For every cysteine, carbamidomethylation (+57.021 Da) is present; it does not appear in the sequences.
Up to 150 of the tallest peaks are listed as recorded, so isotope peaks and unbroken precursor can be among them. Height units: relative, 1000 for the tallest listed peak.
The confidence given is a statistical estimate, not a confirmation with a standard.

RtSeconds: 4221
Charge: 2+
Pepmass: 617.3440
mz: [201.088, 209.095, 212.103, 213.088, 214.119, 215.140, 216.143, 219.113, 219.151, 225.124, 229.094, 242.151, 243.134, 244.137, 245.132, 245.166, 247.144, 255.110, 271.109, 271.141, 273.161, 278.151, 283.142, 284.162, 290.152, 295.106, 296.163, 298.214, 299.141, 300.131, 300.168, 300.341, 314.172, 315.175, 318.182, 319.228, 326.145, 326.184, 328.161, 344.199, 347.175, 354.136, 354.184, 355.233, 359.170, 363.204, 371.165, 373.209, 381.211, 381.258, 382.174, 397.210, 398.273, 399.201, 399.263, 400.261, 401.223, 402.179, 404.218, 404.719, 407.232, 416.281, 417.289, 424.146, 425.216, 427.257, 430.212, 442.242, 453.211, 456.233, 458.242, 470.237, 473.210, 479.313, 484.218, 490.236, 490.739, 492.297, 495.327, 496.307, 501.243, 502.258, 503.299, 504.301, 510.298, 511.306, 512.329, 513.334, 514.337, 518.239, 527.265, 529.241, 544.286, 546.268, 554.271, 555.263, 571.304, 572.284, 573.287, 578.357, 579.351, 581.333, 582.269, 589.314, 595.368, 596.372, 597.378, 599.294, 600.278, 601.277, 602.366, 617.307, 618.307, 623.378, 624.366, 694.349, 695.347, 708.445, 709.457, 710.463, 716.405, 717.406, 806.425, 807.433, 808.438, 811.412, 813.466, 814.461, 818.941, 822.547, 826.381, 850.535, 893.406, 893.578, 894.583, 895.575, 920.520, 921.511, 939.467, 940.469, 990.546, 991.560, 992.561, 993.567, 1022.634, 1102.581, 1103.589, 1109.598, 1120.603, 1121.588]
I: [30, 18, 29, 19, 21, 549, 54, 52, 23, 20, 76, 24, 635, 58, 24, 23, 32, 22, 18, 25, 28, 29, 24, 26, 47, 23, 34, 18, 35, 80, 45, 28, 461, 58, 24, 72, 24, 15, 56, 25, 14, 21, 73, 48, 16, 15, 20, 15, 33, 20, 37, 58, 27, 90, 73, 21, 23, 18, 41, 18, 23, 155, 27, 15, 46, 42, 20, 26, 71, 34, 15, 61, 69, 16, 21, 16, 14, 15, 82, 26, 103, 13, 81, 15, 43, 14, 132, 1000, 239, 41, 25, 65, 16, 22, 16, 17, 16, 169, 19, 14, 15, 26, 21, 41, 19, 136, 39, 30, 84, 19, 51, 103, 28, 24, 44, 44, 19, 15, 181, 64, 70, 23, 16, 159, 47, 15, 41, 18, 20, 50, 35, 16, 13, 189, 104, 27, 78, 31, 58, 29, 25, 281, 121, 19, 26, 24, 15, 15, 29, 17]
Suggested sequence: LEAIIT[Phospho]PPPAK[Label:2H(4)]
Match confidence: 0.99
Chemical formula: C54H89[2H]4N12O18P | Mass error: +1.2 ppm | Share of listed intensity explained: 59% | Cleavages seen: 8 of 10 | Protein match: Core histone macro-H2A.1 (MACROH2A1, O75367) | Position in protein: 124-134 | Neutral mass: 1232.673 Da | Residues the ladder does not order: P9-K11
Peak assignments:
201.09 internal EA
215.14 a2
216.14 a2 M+1
225.12 b2-H2O
243.13 b2
244.14 b2 M+1
295.11 internal IT[Phospho]
296.16 b3-H2O
298.21 internal AII
314.17 b3
315.18 b3 M+1
319.23 y3
355.23 y7-H3PO4^2
363.20 internal PPPA
398.27 y4-H2O
399.26 a4
404.22 y7^2
404.72 y7^2 M+1
416.28 y4
417.29 y4 M+1
427.26 b4
496.31 y5-NH3
513.33 y5
514.34 y5 M+1
596.37 y6-H3PO4
597.38 y6-H3PO4 M+1
623.38 b6-H3PO4
694.35 y6
695.35 y6 M+1
709.46 y7-H3PO4
710.46 y7-H3PO4 M+1
807.43 y7
808.44 y7 M+1
822.55 y8-H3PO4
893.58 y9-H3PO4
894.58 y9-H3PO4 M+1
920.52 y8
991.56 y9
992.56 y9 M+1
993.57 y9 M+2
1102.58 y10-H2O
1103.59 y10-H2O M+1
1120.60 y10

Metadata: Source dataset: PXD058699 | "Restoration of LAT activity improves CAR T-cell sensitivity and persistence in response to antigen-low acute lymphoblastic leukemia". Sample species: Homo sapiens. Sample conditions: strain: Jurkat (CD22BBz CAR clone) co-incubated with NALM6; material: cells; time: 15 min co-incubation; extract: phosphopeptides (TiO2 and Fe-NTA enrichment); fraction: high pH fraction 6. Digestion enzyme: trypsin. Recorded with HCD fragmentation (instrument: Q Exactive HF-X).